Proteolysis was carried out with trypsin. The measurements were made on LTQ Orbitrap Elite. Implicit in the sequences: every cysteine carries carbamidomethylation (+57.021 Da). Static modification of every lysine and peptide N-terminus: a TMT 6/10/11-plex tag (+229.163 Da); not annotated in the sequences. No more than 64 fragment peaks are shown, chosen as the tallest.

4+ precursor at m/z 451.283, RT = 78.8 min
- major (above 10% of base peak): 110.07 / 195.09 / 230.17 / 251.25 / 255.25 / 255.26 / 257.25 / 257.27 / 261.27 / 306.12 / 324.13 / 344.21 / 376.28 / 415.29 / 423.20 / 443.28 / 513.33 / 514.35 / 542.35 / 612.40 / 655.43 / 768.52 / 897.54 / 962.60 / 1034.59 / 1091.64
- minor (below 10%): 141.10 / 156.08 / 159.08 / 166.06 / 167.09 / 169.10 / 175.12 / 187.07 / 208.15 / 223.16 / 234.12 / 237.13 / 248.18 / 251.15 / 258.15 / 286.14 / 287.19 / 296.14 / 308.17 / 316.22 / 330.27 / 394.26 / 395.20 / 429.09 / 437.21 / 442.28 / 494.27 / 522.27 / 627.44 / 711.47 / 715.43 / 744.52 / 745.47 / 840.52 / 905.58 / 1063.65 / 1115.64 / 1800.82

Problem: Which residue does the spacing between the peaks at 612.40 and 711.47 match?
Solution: gap=99.07; residue=valine (V); residue mass=99.07

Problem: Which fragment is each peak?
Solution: 110.07 [Imm-H]; 159.08 [int(GE-CO)]; 167.09 [int(HG-CO)]; 187.07 [int(GE)]; 195.09 [int(HG)]; 223.16 [int(IH-CO)]; 230.17 [intact tag]; 237.13 [int(VH)]; 251.15 [int(IH)]; 286.14 [int(GEV)]; 287.19 [b1+]; 306.12 [int(HGE-H2O)]; 308.17 [int(IHG)]; 316.22 [a2+]; 324.13 [int(HGE)]; 344.21 [b2+]; 376.28 [y1+]; 415.29 [a3+]; 423.20 [int(HGEV)]; 437.21 [int(IHGE)]; 443.28 [b3+]; 513.33 [y2+]; 542.35 [b4+]; 612.40 [y3+]; 627.44 [a5+]; 655.43 [b5+]; 711.47 [y4+]; 768.52 [b6+]; 840.52 [y5+]; 897.54 [y6+]; 905.58 [b7+]; 962.60 [b8+]; 1034.59 [y7+]; 1063.65 [a9+]; 1091.64 [b9+]

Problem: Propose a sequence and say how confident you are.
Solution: GGVVLIHGEVVHK (0.99)